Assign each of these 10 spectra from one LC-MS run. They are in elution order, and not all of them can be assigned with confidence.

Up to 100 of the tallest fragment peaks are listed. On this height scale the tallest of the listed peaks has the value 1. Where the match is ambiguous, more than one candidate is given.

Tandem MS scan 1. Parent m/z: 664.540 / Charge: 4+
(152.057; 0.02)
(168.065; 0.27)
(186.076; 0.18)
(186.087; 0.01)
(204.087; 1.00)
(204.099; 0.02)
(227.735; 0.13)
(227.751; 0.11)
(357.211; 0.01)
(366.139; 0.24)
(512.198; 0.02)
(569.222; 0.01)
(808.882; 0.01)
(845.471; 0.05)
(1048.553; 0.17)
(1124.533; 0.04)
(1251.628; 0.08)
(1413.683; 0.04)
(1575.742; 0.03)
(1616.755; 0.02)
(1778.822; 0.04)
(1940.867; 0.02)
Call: unknown
Precursor neutral mass: 2654.131 Da

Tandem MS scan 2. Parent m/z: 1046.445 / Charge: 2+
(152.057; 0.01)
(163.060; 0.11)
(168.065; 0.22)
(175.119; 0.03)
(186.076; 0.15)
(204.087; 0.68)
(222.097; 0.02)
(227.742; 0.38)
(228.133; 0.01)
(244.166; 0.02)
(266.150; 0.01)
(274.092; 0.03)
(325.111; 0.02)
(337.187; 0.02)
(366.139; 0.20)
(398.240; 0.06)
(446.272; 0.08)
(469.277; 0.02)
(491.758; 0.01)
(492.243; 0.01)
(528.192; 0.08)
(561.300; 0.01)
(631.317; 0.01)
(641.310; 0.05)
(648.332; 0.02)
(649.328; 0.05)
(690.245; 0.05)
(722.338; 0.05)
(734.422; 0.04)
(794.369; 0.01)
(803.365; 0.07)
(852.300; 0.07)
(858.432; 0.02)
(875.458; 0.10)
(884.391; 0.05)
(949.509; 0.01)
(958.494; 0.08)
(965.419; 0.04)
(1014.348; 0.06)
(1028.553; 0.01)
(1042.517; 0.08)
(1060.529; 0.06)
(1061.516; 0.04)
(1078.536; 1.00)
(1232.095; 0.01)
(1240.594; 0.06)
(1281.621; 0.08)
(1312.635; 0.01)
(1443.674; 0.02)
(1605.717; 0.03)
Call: N(HexNAc2Hex5)LSDSLAR
Probability correct: 90%
Modifications: an N-glycan of composition HexNAc2Hex5 on N1 | Precursor neutral mass: 2090.875 Da
Labelled peaks: 175.119 -> y1, 446.272 -> y4, 561.300 -> y5, 648.332 -> y6, 228.133 -> b2, 168.065 -> HexNAc-2H2O oxonium, 186.076 -> HexNAc-H2O oxonium, 204.087 -> HexNAc oxonium, 366.139 -> HexHexNAc oxonium, 528.192 -> Hex2HexNAc oxonium, 641.310 -> Y2^2, 722.338 -> Y3^2, 803.365 -> Y4^2, 875.458 -> Y0, 884.391 -> Y5^2, 1078.536 -> Y1, 1281.621 -> Y2, 1443.674 -> Y3, 1605.717 -> Y4

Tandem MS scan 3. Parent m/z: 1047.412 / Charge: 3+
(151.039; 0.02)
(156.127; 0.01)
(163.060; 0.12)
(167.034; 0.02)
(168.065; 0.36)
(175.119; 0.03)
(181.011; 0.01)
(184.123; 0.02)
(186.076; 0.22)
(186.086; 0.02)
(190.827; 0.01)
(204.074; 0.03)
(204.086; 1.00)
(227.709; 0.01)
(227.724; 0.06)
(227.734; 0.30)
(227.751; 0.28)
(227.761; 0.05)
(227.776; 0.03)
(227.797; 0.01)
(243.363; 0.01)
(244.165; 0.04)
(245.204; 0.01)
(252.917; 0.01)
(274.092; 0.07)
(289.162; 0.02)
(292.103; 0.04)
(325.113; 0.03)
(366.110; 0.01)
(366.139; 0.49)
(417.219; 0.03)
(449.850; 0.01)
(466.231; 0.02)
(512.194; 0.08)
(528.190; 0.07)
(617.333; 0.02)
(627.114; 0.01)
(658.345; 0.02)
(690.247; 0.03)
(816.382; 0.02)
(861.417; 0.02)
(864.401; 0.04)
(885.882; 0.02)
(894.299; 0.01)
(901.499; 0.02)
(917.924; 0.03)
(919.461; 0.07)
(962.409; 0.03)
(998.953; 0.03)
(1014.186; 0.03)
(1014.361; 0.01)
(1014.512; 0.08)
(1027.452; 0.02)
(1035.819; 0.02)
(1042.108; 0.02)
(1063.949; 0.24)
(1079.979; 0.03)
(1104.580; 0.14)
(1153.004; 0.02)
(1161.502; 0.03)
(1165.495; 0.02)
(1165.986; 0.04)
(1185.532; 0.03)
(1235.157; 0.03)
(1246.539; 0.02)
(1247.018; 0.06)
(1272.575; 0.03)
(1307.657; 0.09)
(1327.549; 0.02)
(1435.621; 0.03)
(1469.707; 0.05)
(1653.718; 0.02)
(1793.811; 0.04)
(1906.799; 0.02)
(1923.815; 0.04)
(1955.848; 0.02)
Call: NASSEYSGTYSC(cam)TVQNR plus an N-glycan near 1216 Da; its composition is open
Probability correct: 90%
Precursor neutral mass: 3139.214 Da
Labelled peaks: 175.119 -> y1, 289.162 -> y2, 417.219 -> y3, 617.333 -> y5, 864.401 -> y7, 1027.452 -> y8, 1185.532 -> y10, 1272.575 -> y11, 1435.621 -> y12, 186.086 -> b2, 168.065 -> HexNAc-2H2O oxonium, 186.076 -> HexNAc-H2O oxonium, 204.086 -> HexNAc oxonium, 366.139 -> HexHexNAc oxonium, 528.190 -> Hex2HexNAc oxonium, 962.409 -> Y0^2, 1063.949 -> Y1^2, 1165.495 -> Y2^2, 1327.549 -> Y4^2, 1923.815 -> Y0

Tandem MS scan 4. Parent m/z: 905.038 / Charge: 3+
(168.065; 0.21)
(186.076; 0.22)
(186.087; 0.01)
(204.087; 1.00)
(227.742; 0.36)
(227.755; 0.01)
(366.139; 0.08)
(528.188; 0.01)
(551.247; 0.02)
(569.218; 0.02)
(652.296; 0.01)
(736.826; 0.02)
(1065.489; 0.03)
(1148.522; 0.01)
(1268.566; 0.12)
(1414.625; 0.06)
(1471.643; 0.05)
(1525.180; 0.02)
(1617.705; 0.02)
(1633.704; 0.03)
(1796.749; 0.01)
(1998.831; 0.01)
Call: DAN(HexNAc5Hex3Fuc1)LTAMSDK
Probability correct: 90%
Modifications: an N-glycan of composition HexNAc5Hex3Fuc1 on N3 | Precursor neutral mass: 2712.092 Da
Labelled peaks: 551.247 -> y5, 652.296 -> y6, 168.065 -> HexNAc-2H2O oxonium, 186.076 -> HexNAc-H2O oxonium, 204.087 -> HexNAc oxonium, 366.139 -> HexHexNAc oxonium, 528.188 -> Hex2HexNAc oxonium, 1065.489 -> Y0, 1268.566 -> Y1, 1414.625 -> Y1+Fuc, 1471.643 -> Y2, 1617.705 -> Y2+Fuc, 1633.704 -> Y3, 186.087 -> int AN

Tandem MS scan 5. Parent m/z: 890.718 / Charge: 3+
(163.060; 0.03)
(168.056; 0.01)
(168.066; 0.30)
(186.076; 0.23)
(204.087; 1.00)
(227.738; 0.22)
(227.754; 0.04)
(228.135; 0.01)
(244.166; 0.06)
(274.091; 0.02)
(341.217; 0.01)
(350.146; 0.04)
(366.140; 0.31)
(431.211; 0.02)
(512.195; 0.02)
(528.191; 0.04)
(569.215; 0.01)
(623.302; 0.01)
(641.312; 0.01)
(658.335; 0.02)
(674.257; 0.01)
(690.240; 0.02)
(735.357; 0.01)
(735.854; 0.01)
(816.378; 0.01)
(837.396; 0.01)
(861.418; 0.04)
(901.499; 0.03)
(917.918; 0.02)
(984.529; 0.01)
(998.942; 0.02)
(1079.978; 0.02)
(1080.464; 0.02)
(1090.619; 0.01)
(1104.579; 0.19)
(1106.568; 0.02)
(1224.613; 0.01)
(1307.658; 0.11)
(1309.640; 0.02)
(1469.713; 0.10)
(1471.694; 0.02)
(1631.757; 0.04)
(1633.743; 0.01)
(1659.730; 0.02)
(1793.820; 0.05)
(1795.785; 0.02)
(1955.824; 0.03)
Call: LN(HexNAc4Hex5Fuc1)LTTDPK
Probability correct: 90%
Modifications: an N-glycan of composition HexNAc4Hex5Fuc1 on N2 | Precursor neutral mass: 2669.132 Da
Labelled peaks: 244.166 -> y2, 228.135 -> b2, 341.217 -> b3, 658.335 -> b6, 641.312 -> b6-NH3, 168.066 -> HexNAc-2H2O oxonium, 186.076 -> HexNAc-H2O oxonium, 204.087 -> HexNAc oxonium, 366.140 -> HexHexNAc oxonium, 512.195 -> HexHexNAcFuc oxonium, 528.191 -> Hex2HexNAc oxonium, 735.357 -> Y3^2, 816.378 -> Y4^2, 901.499 -> Y0, 1104.579 -> Y1, 1307.658 -> Y2, 1469.713 -> Y3, 1631.757 -> Y4, 1793.820 -> Y5, 431.211 -> int LTTD, 735.854 -> Y3^2+i

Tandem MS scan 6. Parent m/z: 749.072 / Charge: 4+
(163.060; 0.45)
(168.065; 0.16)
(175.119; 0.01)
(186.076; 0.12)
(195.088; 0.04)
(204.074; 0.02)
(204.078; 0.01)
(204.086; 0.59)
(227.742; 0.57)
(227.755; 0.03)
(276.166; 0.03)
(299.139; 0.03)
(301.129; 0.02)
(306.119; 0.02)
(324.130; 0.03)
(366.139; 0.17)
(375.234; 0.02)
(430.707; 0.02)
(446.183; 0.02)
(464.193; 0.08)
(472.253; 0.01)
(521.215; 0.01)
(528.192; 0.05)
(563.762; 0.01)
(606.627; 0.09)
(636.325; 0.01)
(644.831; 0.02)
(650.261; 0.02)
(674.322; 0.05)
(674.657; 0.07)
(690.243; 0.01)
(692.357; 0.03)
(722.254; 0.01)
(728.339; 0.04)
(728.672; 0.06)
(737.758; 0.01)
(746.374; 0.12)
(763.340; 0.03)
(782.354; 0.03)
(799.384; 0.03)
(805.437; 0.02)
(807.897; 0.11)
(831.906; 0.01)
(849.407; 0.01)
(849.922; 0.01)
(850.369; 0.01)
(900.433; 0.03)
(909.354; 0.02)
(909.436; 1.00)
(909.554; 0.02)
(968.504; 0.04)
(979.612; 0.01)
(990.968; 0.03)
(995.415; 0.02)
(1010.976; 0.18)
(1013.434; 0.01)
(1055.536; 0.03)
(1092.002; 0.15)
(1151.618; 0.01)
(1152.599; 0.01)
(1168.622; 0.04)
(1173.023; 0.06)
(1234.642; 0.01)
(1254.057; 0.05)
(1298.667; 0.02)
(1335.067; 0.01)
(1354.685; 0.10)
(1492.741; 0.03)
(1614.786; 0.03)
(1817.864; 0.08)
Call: YYHGELSYLN(HexNAc2Hex6)VTR
Probability correct: 90%
Modifications: an N-glycan of composition HexNAc2Hex6 on N10 | Precursor neutral mass: 2992.259 Da
Labelled peaks: 175.119 -> y1, 276.166 -> y2, 375.234 -> y3, 1151.618 -> y10, 644.831 -> y11^2, 464.193 -> b3, 521.215 -> b4, 650.261 -> b5, 763.340 -> b6, 850.369 -> b7, 1013.434 -> b8, 563.762 -> b9^2, 472.253 -> y4-NH3, 636.325 -> y11-NH3^2, 446.183 -> b3-H2O, 995.415 -> b8-H2O, 299.139 -> a2, 168.065 -> HexNAc-2H2O oxonium, 186.076 -> HexNAc-H2O oxonium, 204.086 -> HexNAc oxonium, 366.139 -> HexHexNAc oxonium, 528.192 -> Hex2HexNAc oxonium, 606.627 -> Y1^3, 674.322 -> Y2^3, 728.339 -> Y3^3, 782.354 -> Y4^3, 807.897 -> Y0^2, 909.436 -> Y1^2, 1010.976 -> Y2^2, 1092.002 -> Y3^2, 1173.023 -> Y4^2, 1254.057 -> Y5^2, 1614.786 -> Y0, 1817.864 -> Y1, 195.088 -> int HG, 301.129 -> int YH, 306.119 -> int HGE-H2O, 324.130 -> int HGE, 674.657 -> Y2^3+i, 728.672 -> Y3^3+i

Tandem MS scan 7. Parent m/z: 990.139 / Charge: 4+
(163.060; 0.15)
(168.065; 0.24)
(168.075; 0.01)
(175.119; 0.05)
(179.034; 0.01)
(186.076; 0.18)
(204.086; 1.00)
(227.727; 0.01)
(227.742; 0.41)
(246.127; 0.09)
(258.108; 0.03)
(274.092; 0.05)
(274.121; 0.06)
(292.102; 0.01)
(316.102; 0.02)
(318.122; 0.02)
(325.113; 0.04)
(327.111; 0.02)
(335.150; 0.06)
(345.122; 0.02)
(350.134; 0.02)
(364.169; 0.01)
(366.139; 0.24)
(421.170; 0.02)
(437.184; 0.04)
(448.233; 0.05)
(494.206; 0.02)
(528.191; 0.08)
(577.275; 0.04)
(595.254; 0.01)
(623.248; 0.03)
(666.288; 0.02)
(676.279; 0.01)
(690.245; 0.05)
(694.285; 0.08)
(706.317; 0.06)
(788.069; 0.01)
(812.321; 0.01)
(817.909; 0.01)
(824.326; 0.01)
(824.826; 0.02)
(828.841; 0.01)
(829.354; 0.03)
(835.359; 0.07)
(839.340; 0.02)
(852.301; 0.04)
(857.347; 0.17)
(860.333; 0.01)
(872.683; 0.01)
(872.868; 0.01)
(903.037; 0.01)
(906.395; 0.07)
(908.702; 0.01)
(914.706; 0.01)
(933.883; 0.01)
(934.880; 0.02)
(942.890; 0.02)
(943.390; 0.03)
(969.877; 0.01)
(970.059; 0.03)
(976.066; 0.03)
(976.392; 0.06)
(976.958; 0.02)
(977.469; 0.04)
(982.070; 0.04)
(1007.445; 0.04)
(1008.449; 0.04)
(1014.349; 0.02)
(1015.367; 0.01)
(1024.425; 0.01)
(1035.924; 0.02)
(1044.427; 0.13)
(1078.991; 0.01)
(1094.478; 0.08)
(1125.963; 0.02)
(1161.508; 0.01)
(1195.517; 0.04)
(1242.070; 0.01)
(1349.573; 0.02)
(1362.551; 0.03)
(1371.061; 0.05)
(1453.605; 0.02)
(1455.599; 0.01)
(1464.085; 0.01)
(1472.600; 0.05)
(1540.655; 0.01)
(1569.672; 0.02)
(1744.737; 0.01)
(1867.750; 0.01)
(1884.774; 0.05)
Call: C(cam)LYGEAYPSC(cam)SSGNTSTAEEELC(cam)R with an N-glycan of about 1216 Da, composition not settled
Probability correct: 90%
Precursor neutral mass: 3956.527 Da
Labelled peaks: 175.119 -> y1, 335.150 -> y2, 448.233 -> y3, 577.275 -> y4, 706.317 -> y5, 835.359 -> y6, 906.395 -> y7, 1007.445 -> y8, 1094.478 -> y9, 1195.517 -> y10, 1540.655 -> y14, 1884.774 -> y17, 942.890 -> y17^2, 1024.425 -> y18^2, 274.121 -> b2, 437.184 -> b3, 494.206 -> b4, 623.248 -> b5, 694.285 -> b6, 857.347 -> b7, 318.122 -> y2-NH3, 1349.573 -> y12-NH3, 1867.750 -> y17-NH3, 933.883 -> y17-H2O^2, 676.279 -> b6-H2O, 839.340 -> b7-H2O, 246.127 -> a2, 595.254 -> a5, 666.288 -> a6, 829.354 -> a7, 168.065 -> HexNAc-2H2O oxonium, 186.076 -> HexNAc-H2O oxonium, 204.086 -> HexNAc oxonium, 366.139 -> HexHexNAc oxonium, 528.191 -> Hex2HexNAc oxonium, 982.070 -> Y1^3, 1371.061 -> Y0^2, 1472.600 -> Y1^2, 258.108 -> int GEA, 327.111 -> int PSC(cam)-H2O, 345.122 -> int PSC(cam), 350.134 -> int YGE, 421.170 -> int YGEA, 943.390 -> y17^2+i, 1008.449 -> y8+i

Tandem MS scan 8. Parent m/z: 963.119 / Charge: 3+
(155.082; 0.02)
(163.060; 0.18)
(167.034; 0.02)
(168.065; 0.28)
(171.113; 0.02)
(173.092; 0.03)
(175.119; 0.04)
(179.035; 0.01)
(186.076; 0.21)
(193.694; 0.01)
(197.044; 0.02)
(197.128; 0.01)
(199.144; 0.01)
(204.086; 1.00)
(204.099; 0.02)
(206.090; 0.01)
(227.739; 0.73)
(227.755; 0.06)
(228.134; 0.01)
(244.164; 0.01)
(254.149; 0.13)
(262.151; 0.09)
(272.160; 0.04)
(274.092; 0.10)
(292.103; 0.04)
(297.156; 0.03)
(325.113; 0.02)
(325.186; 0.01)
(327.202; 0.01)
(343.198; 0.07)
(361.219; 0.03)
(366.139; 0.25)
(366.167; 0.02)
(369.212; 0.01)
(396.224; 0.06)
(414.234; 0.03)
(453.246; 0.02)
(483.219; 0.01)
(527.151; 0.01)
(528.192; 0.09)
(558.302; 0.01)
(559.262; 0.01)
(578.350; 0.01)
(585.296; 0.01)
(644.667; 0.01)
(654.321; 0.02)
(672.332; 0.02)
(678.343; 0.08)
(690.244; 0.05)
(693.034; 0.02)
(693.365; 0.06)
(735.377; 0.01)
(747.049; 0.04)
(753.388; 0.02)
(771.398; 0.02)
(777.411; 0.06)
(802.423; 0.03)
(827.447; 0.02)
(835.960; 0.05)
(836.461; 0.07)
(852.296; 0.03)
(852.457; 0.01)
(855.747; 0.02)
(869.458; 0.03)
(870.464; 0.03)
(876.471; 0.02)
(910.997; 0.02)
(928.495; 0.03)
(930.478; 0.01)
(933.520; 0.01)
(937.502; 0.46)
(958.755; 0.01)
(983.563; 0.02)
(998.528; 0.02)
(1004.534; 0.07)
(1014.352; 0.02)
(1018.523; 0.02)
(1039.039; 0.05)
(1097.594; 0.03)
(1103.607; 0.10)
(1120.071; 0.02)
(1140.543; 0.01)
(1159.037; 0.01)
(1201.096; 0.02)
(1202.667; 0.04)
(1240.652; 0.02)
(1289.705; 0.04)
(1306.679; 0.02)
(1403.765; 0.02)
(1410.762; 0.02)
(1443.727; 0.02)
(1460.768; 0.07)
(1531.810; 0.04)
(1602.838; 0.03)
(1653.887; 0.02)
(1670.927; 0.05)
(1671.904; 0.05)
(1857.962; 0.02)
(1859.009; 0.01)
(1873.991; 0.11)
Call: ATVAAGNSVVQVVNVSR, glycosylated (about 1216 Da of glycan, composition uncertain)
Probability correct: 90%
Precursor neutral mass: 2886.335 Da
Labelled peaks: 175.119 -> y1, 262.151 -> y2, 361.219 -> y3, 173.092 -> b2, 272.160 -> b3, 343.198 -> b4, 414.234 -> b5, 585.296 -> b7, 672.332 -> b8, 771.398 -> b9, 870.464 -> b10, 998.528 -> b11, 1097.594 -> b12, 155.082 -> b2-H2O, 254.149 -> b3-H2O, 325.186 -> b4-H2O, 396.224 -> b5-H2O, 453.246 -> b6-H2O, 654.321 -> b8-H2O, 753.388 -> b9-H2O, 852.457 -> b10-H2O, 244.164 -> a3, 168.065 -> HexNAc-2H2O oxonium, 186.076 -> HexNAc-H2O oxonium, 204.086 -> HexNAc oxonium, 366.139 -> HexHexNAc oxonium, 528.192 -> Hex2HexNAc oxonium, 693.034 -> Y2^3, 747.049 -> Y3^3, 835.960 -> Y0^2, 937.502 -> Y1^2, 1039.039 -> Y2^2, 1120.071 -> Y3^2, 1201.096 -> Y4^2, 1670.927 -> Y0, 1873.991 -> Y1, 171.113 -> int VA, 199.144 -> int VV, 228.134 -> int VQ, 327.202 -> int VVQ, 836.461 -> Y0^2+i

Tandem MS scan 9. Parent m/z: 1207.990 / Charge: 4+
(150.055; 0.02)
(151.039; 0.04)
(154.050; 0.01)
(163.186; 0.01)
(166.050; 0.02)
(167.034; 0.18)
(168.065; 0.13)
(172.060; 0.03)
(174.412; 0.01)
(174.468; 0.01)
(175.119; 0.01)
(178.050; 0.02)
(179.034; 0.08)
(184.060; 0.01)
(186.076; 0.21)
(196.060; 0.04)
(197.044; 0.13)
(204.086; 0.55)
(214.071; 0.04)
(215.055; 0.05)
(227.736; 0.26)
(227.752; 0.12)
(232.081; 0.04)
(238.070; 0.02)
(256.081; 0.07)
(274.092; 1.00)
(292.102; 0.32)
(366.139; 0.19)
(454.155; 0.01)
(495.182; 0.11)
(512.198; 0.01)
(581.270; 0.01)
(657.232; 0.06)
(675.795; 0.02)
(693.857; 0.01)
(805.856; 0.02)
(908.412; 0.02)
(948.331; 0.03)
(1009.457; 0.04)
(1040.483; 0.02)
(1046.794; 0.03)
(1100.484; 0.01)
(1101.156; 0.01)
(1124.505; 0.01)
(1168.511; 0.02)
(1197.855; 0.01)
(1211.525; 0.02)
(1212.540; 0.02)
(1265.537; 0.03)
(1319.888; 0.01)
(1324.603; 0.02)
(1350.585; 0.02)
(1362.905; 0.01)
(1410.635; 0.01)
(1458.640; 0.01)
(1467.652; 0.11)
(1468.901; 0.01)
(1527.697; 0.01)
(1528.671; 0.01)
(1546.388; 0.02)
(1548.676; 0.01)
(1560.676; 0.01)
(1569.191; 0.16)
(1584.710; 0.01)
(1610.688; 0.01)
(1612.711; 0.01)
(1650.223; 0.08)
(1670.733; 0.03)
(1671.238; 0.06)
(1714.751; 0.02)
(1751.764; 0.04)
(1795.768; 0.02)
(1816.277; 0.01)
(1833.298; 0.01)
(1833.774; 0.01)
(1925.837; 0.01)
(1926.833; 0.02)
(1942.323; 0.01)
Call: none found
Precursor neutral mass: 4827.931 Da

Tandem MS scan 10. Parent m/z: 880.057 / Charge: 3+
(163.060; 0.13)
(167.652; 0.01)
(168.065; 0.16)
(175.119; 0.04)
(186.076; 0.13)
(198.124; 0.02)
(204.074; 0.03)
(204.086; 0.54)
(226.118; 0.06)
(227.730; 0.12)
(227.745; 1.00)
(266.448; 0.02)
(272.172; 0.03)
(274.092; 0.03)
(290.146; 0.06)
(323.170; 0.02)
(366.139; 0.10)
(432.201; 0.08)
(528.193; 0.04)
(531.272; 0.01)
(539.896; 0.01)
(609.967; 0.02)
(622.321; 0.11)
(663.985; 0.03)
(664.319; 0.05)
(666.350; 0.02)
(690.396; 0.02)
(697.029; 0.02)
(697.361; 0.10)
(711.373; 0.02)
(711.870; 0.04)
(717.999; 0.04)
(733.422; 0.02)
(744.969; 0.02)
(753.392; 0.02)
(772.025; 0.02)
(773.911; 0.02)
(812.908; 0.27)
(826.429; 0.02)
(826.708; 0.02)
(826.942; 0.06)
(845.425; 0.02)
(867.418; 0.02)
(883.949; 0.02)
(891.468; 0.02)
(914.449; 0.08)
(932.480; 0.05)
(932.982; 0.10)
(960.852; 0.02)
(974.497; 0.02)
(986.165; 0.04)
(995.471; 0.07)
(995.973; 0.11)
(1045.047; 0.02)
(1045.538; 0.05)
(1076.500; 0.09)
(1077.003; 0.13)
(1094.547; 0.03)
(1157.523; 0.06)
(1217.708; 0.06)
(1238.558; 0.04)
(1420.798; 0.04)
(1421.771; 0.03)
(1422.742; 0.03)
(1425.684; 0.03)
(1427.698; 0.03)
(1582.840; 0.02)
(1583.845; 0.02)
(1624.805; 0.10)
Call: FFHVN(HexNAc2Hex5)SSAFLPR
Probability correct: 90%
Modifications: an N-glycan of composition HexNAc2Hex5 on N5 | Precursor neutral mass: 2637.149 Da
Labelled peaks: 175.119 -> y1, 272.172 -> y2, 690.396 -> y6, 891.468 -> y8, 432.201 -> b3, 531.272 -> b4, 168.065 -> HexNAc-2H2O oxonium, 186.076 -> HexNAc-H2O oxonium, 204.086 -> HexNAc oxonium, 366.139 -> HexHexNAc oxonium, 528.193 -> Hex2HexNAc oxonium, 609.967 -> Y2^3, 663.985 -> Y3^3, 711.373 -> Y0^2, 717.999 -> Y4^3, 772.025 -> Y5^3, 812.908 -> Y1^2, 914.449 -> Y2^2, 995.471 -> Y3^2, 1076.500 -> Y4^2, 1157.523 -> Y5^2, 1624.805 -> Y1, 664.319 -> Y3^3+i, 995.973 -> Y3^2+i, 1077.003 -> Y4^2+i

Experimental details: The sample was digested using trypsin. Precursors were fragmented using HCD.